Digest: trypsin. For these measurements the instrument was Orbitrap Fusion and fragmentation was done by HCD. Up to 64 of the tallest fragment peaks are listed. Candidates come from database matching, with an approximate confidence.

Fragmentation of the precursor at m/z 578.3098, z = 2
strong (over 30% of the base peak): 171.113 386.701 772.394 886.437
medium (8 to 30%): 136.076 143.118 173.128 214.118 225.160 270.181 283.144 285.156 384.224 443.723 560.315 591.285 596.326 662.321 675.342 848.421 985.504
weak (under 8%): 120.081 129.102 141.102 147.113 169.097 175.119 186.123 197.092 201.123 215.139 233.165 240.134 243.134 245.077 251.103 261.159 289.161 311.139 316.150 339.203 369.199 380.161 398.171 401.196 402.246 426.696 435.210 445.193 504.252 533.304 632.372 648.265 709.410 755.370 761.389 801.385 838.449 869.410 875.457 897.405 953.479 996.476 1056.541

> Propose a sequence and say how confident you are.
VAVNPDGTLNR (very strong)

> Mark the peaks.
772.39: y7, 171.11: b2, 886.44: y8, 386.70: y7²⁺, 560.32: y5, 143.12: a2, 214.12: int(VN), 270.18: b3, 985.50: y9, 285.16: int(AVN), 675.34: y6, 443.72: y8²⁺, 384.22: b4, 175.12: y1, 215.14: int(TL), 186.12: int(VN-CO), 1056.54: y10, 402.25: y3, 435.21: y8-NH3²⁺, 869.41: y8-NH3, 289.16: y2, 755.37: y7-NH3

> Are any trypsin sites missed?
No site was missed.

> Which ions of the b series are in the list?
b2, b3 and b4.

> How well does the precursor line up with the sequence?
Expected m/z 578.3095; deviation +0.6 ppm.

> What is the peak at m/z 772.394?
The ion at m/z 772.394 is y7, corresponding to the last 7 residues (PDGTLNR), charge 1+.